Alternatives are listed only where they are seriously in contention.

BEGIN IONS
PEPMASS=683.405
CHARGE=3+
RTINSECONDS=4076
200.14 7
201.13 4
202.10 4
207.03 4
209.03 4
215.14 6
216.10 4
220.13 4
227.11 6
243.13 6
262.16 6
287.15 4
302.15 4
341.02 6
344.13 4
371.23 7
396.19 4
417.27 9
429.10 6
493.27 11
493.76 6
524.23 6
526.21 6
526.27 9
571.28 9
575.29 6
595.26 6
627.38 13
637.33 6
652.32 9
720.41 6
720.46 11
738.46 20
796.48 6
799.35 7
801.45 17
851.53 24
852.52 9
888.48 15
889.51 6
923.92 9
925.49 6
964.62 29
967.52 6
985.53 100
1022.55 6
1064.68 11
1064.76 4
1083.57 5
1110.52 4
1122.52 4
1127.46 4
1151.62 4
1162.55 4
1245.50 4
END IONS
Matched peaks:
627.38: y5
801.45: y7 +SS
888.48: y8 +S
985.53: y9 +P
493.27: y9(2+)
738.46: b7
851.53: b8 +I
964.62: b9 +I
967.52: y9-H2O
417.27: b8-H2O(2+)
215.14: int(TI)
Top hit: KLNIPATIIVPSSSPELIR
Probability: 0.90
Close rivals: none found
Theoretical neutral mass: 2047.2041 Da
Explained intensity: 48%
Bond coverage: 7 of 18
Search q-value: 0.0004
Protein: L-serine ammonia-lyase (sdsl, A0A060W772)
Residues the ladder does not order: K1-T7, P15-R19

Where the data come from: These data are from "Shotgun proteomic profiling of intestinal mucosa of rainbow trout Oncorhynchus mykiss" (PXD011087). Sample: Oncorhynchus mykiss. Sample conditions: material: posterior intestinal mucosa; treatment: Yersinia ruckeri biotype 2 (A7959-11) bath exposure; time: 3 days post exposure; extract: FASP tryptic digest. Proteins were cut into peptides with trypsin. Instrument: TripleTOF 5600.